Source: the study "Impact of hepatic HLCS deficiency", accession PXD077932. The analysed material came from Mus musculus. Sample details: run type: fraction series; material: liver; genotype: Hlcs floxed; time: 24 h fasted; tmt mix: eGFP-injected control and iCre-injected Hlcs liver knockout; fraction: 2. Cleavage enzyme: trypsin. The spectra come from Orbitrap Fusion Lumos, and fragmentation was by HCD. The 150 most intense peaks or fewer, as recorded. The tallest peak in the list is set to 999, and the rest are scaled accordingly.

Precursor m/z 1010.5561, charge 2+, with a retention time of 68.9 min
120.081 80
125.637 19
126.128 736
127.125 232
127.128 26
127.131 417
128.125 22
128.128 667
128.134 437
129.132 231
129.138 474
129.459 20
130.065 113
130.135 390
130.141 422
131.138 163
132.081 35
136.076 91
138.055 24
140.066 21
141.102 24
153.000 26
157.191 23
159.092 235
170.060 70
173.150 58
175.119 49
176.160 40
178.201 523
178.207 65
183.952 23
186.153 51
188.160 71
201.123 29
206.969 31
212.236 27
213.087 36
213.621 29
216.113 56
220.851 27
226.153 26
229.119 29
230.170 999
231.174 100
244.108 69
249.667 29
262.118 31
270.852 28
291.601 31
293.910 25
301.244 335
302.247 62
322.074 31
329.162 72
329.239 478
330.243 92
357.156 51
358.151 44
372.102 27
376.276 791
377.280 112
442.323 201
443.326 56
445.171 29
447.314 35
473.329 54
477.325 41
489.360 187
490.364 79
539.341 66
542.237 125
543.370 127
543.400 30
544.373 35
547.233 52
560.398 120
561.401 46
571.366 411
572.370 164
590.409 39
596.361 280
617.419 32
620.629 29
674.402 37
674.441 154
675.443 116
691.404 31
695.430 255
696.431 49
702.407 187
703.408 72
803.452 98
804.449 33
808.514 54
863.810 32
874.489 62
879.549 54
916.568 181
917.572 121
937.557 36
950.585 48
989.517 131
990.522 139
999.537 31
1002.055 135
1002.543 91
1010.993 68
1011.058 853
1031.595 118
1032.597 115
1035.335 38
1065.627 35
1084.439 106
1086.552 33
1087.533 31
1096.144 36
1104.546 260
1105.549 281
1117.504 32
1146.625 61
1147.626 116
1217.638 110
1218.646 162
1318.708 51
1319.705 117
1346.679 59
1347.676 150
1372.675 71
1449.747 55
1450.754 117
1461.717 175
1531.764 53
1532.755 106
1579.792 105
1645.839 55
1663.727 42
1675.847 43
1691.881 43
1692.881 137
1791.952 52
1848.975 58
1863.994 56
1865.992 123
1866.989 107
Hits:
* (tmt)-VLEMTADDLENALK(tmt), 99%
PTMs: a TMT 6/10/11-plex tag on the N-terminus and a TMT 6/10/11-plex tag on K14
Precursor error: +0.6 ppm
Explained intensity: 62%
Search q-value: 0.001
Measured neutral mass: 2019.098 Da
Specificity: one end was not made by the enzyme
Residues whose order the peaks leave open: none
What each peak is: reporter = 126.13, reporter = 127.13, reporter = 127.13, reporter = 127.13, reporter = 128.13, reporter = 128.13, reporter = 128.13, reporter = 129.13, reporter = 129.14, reporter = 130.14, reporter = 130.14, reporter = 131.14, whole tag = 230.17, whole tag M+1 = 231.17, a(1) = 301.24, a(1) M+1 = 302.25, b(1) = 329.24, b(1) M+1 = 330.24, y(1) = 376.28, y(1) M+1 = 377.28, b(2) = 442.32, b(2) M+1 = 443.33, y(2) = 489.36, y(2) M+1 = 490.36, a(3) = 543.37, a(3) M+1 = 544.37, y(3) = 560.40, y(3) M+1 = 561.40, b(3) = 571.37, b(3) M+1 = 572.37, y(4) = 674.44, y(4) M+1 = 675.44, b(4) = 702.41, b(4) M+1 = 703.41, b(5) = 803.45, b(5) M+1 = 804.45, b(6) = 874.49, y(6) = 916.57, y(6) M+1 = 917.57, b(7) = 989.52, b(7) M+1 = 990.52, y(7) = 1031.60, y(7) M+1 = 1032.60, b(8) = 1104.55, b(8) M+1 = 1105.55, y(8) = 1146.63, b(9) = 1217.64, b(9) M+1 = 1218.65, y(10) = 1318.71, b(10) = 1346.68, y(11) = 1449.75, b(12) = 1531.76, y(13) = 1691.88